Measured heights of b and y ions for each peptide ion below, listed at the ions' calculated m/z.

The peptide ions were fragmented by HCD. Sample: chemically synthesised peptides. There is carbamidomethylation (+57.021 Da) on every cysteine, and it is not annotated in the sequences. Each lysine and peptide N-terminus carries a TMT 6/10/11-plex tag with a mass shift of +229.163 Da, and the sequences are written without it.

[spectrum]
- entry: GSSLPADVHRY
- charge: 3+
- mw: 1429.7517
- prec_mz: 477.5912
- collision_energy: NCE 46
M/Z,Intensity,assignment
238.124,3.0,y3²⁺
287.192,15.0,b1
338.182,10.0,y2
374.224,48.0,b2
461.256,100.0,b3
475.241,13.0,y3
689.337,9.0,y5
760.374,12.0,y6
857.426,6.0,y7

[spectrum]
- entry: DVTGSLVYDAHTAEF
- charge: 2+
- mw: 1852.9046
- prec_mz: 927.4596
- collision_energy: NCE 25
M/Z,Intensity,assignment
345.197,3.0,b1
444.266,3.0,b2
545.313,3.0,b3
604.273,13.0,y5
675.310,13.0,y6
689.367,4.0,b5
694.356,38.0,b11²⁺
744.880,61.0,b12²⁺
780.399,32.0,b13²⁺
790.337,5.0,y7
802.451,7.0,b6
844.920,100.0,b14²⁺
901.519,15.0,b7
953.400,4.0,y8
1064.583,6.0,b8
1179.609,21.0,b9
1250.647,22.0,b10
1309.606,2.0,y12
1387.706,4.0,b11

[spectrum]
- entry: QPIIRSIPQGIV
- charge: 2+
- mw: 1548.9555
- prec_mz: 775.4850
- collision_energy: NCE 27
M/Z,Intensity,assignment
231.170,2.0,y2
358.229,100.0,b1
416.250,1.0,y4
455.282,1.0,b2
462.795,3.0,b6²⁺
513.303,30.0,y5
519.337,8.0,b7²⁺
567.863,4.0,b8²⁺
568.366,4.0,b3
626.387,2.0,y6
631.893,13.0,b9²⁺
660.404,14.0,b10²⁺
716.945,83.0,b11²⁺
837.551,2.0,b5
869.520,2.0,y8
924.583,2.0,b6
982.604,2.0,y9
1037.667,14.0,b7
1192.741,51.0,y11

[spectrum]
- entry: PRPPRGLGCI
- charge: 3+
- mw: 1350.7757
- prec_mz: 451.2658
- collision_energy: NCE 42
M/Z,Intensity,assignment
132.102,60.0,y1
242.166,95.6,b2²⁺
290.692,8.9,b3²⁺
292.133,22.2,y2
339.218,11.1,b4²⁺
349.154,4.4,y3
417.269,13.3,b5²⁺
435.237,4.4,y8²⁺
445.780,15.6,b6²⁺
483.324,17.8,b2
502.322,22.2,b7²⁺
530.833,100.0,b8²⁺
677.430,8.9,b4
772.413,15.6,y7
869.466,57.8,y8

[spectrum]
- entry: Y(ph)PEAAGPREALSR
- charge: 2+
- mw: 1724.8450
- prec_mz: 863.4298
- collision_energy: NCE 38
M/Z,Intensity,assignment
175.119,33.0,y1
262.151,12.0,y2
375.235,7.0,y3
443.249,2.0,y8²⁺
446.272,27.0,y4
473.200,100.0,b1
478.767,2.0,y9²⁺
514.286,12.0,y10²⁺
570.253,3.0,b2
575.315,11.0,y5
578.807,2.0,y11²⁺
627.333,86.0,y12²⁺
640.797,4.0,b9²⁺
676.316,8.0,b10²⁺
699.295,25.0,b3
732.858,9.0,b11²⁺
770.332,15.0,b4
776.374,11.0,b12²⁺
828.469,8.0,y7
841.369,19.0,b5
885.490,11.0,y8
898.391,12.0,b6
956.527,6.0,y9
1027.564,14.0,y10
1151.545,2.0,b8
1253.660,21.0,y12
1280.587,3.0,b9
1351.625,2.0,b10
1464.709,2.0,b11

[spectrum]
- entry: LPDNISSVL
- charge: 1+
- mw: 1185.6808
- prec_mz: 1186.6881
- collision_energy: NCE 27
M/Z,Intensity,assignment
231.170,5.0,y2
343.254,100.0,b1
440.307,2.0,b2
555.334,81.0,b3
669.377,22.0,b4
782.461,34.0,b5
844.441,30.0,y8
869.493,13.0,b6
956.525,15.0,b7
1055.593,17.0,b8

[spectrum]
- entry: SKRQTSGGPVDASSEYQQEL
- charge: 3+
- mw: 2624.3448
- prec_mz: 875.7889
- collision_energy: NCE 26
M/Z,Intensity,assignment
132.102,8.3,y1
261.145,8.3,y2
389.203,18.8,y3
517.262,6.2,y4
573.853,4.2,b6²⁺
630.875,8.3,b8²⁺
680.325,4.2,y5
728.935,25.0,b10²⁺
786.449,89.6,b11²⁺
821.967,27.1,b12²⁺
865.484,27.1,b13²⁺
909.000,14.6,b14²⁺
973.521,93.7,b15²⁺
1055.052,66.7,b16²⁺
1119.082,100.0,b17²⁺
1183.111,35.4,b18²⁺

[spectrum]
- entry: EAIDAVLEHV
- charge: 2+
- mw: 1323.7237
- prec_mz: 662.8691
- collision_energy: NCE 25
M/Z,Intensity,assignment
255.145,83.0,y2
359.213,2.0,b1
384.188,21.0,y3
497.272,11.0,y4
543.334,5.0,b3
596.340,3.0,y5
604.330,100.0,b9²⁺
658.361,26.0,b4
667.377,12.0,y6
729.398,14.0,b5
828.466,36.0,b6
941.551,32.0,b7
1070.593,77.0,b8